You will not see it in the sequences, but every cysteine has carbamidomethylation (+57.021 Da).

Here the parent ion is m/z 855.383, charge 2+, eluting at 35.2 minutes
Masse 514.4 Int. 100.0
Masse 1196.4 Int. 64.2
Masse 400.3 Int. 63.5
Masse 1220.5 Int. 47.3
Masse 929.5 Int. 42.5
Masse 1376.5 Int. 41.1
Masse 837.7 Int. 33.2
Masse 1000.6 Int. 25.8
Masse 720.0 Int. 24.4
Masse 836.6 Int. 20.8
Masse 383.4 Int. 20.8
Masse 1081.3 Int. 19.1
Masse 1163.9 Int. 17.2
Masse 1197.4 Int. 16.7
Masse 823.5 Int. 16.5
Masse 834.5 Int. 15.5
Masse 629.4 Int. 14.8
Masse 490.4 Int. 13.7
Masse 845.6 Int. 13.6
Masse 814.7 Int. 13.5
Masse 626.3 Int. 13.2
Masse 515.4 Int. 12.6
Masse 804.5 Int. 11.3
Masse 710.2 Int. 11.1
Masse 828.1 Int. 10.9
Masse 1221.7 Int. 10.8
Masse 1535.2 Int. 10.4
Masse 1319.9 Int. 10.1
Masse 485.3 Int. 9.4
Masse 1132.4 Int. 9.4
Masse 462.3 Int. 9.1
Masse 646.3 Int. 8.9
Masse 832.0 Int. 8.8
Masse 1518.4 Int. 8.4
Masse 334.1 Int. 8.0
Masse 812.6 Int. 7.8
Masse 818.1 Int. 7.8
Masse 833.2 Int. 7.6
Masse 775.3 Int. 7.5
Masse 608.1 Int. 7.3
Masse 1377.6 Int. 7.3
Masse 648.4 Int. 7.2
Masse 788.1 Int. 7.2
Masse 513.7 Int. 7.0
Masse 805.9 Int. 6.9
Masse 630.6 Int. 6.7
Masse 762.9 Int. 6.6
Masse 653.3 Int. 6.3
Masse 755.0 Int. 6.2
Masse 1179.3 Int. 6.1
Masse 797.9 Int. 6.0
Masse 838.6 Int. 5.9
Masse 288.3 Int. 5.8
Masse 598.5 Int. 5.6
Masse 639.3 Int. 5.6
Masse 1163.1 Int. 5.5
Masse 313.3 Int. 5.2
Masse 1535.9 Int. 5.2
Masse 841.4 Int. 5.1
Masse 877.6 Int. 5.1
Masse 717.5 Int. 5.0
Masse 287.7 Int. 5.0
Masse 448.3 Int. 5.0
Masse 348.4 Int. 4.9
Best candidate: WM[+15.9949]GVGYAANDDPEIR
Posterior probability: 0.99
Runners-up: none
Modified residues: oxidation on M2
Chemical formula: C74H108N20O25S
Backbone bonds with an ion: 9 of 14
Stretches of unproven order: W1-M2, G5-Y6, A8-D10, P12-E13
Assignments: 288.3 (y(2)); 334.1 (b(2)); 400.3 (y(3)-NH3); 462.3 (a(4)); 490.4 (b(4)); 514.4 (y(4)); 515.4 (y(4) iso1); 629.4 (y(5)); 630.6 (y(5) iso1); 710.2 (b(6)); 834.5 (b(8)-H2O); 841.4 (y(7)-NH3); 929.5 (y(8)); 1000.6 (y(9)); 1081.3 (b(10)); 1196.4 (b(11)); 1197.4 (b(11) iso1); 1220.5 (y(11)); 1221.7 (y(11) iso1); 1319.9 (y(12)); 1376.5 (y(13)); 1377.6 (y(13) iso1); 1535.9 (b(14))

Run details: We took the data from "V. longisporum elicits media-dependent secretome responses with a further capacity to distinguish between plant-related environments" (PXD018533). Species: Verticillium longisporum. The sample: strain: Vl43; material: culture supernatant (exoproteome); medium: simulated xylem medium; time: 4 days in test medium after 4 days pre-culture. Proteolysis was carried out with trypsin. MS instrument: LTQ Orbitrap Velos | fragmentation: CID. Expect fragment mass errors of up to 0.5 m/z.